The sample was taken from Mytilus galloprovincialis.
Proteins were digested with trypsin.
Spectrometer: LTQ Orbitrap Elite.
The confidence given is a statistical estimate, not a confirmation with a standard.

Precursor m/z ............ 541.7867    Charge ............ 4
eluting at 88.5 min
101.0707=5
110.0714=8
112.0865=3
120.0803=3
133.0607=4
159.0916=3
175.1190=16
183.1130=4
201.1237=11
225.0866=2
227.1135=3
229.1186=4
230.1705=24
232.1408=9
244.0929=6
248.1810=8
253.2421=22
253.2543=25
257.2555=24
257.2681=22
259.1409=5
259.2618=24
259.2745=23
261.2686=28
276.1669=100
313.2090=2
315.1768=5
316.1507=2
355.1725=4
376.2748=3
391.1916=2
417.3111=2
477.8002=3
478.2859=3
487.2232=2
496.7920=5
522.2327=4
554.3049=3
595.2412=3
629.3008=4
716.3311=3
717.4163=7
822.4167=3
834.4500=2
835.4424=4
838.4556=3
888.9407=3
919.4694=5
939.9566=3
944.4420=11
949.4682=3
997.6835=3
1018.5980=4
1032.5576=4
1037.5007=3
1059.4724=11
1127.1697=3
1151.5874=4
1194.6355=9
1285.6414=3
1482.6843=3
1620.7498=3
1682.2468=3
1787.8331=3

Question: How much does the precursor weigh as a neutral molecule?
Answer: Evaluating 4 × (m/z − 1.00728) gives 2163.118 Da.

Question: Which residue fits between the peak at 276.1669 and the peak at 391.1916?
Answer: The observed gap, 115.0247, agrees with the residue mass of aspartate (D), 115.0269.

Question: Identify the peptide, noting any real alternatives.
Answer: LDQSRQELSDLK(tmt)MDTR
Assignment confidence: 0.99

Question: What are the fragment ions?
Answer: y2 at 276.1669, intact tag at 230.1705, y1 at 175.1190, a2 at 201.1237, y8 at 1194.6355, internal DLK(tmt)M at 717.4163, y2-NH3 at 259.1409, Q immonium at 101.0707, y6++ at 496.7920, b2 at 229.1186, y4 at 522.2327, R-NH3 immonium at 112.0865, b11 at 1285.6414, y7++ at 554.3049, internal LSD at 316.1507, internal DQSR at 487.2232, y3 at 391.1916

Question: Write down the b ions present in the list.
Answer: b2 and b11.